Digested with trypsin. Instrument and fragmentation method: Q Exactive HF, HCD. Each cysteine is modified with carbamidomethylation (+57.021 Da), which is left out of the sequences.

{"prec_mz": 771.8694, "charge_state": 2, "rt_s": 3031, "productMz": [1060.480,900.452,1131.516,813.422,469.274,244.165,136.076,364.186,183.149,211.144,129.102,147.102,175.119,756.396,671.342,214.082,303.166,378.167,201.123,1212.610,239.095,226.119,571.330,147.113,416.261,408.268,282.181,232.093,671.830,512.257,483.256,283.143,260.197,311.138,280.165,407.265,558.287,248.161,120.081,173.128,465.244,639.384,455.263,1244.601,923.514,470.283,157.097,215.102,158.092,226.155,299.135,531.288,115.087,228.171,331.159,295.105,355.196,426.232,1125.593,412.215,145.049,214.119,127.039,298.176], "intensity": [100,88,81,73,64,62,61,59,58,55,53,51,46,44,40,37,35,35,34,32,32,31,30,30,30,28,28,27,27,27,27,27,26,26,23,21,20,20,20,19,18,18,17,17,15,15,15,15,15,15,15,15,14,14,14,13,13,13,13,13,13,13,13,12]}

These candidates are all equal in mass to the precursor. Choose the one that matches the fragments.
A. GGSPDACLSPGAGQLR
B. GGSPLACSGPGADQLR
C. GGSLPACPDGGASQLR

Answer B: GGSPLACSGPGADQLR. How many b and y ions match? 5 for A, 12 for B and 8 for C.

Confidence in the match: firm
Fragment matches:
  158.092 y1-NH3
  175.119 y1
  226.119 internal-PGA
  280.165 internal-SPL-H2O
  282.181 internal-PLA
  298.176 internal-SPL
  299.135 b4
  355.196 internal-GSPL
  412.215 b5
  416.261 y3
  455.263 a6
  465.244 b6-H2O
  483.256 b6
  531.288 y4
  756.396 y7
  813.422 y8
  900.452 y9
  1060.480 y10
  1131.516 y11
  1244.601 y12